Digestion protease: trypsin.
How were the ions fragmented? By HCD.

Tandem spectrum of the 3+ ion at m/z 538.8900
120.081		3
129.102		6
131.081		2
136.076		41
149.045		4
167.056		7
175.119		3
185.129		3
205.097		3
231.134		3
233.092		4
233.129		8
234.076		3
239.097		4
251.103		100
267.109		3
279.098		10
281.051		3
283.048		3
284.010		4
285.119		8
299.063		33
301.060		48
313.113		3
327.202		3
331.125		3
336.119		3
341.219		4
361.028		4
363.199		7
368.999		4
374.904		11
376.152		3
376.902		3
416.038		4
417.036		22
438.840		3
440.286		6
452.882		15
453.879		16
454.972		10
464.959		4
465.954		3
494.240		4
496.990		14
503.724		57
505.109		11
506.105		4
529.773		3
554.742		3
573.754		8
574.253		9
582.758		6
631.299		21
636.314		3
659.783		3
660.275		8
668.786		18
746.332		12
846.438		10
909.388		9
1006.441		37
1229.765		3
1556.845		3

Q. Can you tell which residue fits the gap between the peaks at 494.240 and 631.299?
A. The residue matching the gap of 137.059 is histidine (H), residue mass 137.059.

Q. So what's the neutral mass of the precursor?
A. Computed: 1613.648 Da. Method: (m/z − 1.00728) × 3.

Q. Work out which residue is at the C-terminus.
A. Arginine (R).

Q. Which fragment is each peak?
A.
Imm-Y: 136.08
y1: 175.12
a2: 251.10
b2: 279.10
int(GDGT): 331.13
b3: 336.12
y3: 363.20
int(PYD): 376.15
y4: 494.24
y8++: 503.72
y10-H2O++: 573.75
y10-H2O++ 13C: 574.25
y10++: 582.76
y5: 631.30
y12-H2O++: 659.78
y12-NH3++: 660.28
y12++: 668.79
y6: 746.33
y7: 909.39
y8: 1006.44

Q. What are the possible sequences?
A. N(deam)YGDGTPYDHMTSR - 99%

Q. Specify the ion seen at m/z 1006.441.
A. m/z 1006.441 is labelled y8, which refers to the last 8 residues (PYDHMTSR), charge 1+.

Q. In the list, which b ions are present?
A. b2 and b3.

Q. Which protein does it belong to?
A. Transcription factor 4 (TCF4, P15884), residues 70 to 83.